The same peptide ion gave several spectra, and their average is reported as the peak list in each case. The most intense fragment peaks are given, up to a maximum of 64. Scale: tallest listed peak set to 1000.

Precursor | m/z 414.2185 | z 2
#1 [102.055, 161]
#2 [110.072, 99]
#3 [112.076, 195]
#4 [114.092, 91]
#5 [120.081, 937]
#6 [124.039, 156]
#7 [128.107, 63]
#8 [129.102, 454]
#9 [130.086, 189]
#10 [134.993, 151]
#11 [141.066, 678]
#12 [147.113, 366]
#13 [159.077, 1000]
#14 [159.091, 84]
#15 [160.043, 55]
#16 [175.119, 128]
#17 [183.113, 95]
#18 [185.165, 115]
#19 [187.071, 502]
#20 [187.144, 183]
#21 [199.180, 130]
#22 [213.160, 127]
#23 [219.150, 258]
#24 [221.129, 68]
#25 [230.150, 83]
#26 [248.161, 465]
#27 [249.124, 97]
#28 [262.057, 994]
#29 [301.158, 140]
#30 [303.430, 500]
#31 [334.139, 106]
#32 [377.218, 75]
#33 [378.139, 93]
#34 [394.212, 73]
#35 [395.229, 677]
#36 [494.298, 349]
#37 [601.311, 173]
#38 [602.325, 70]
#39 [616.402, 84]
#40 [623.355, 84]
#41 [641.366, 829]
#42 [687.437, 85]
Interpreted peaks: 102.055 immonium E; 120.081 immonium F; 129.102 y1-H2O+; 130.086 y1-NH3+; 147.113 y1+; 159.077 a2+; 187.071 b2+; 221.129 internal FT-CO; 230.150 y2-H2O+; 248.161 y2+; 249.124 internal FT; 334.139 b3+; 377.218 y3-H2O+; 394.212 internal FVF; 395.229 y3+; 494.298 y4+; 623.355 y5-H2O+; 641.366 y5+
Candidate: GEFVFTK, confident, 99%
Theoretical neutral mass: 826.4225 Da | Intensity explained: 58%

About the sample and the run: Organism(s): Escherichia coli. MS/MS fragmentation: HCD.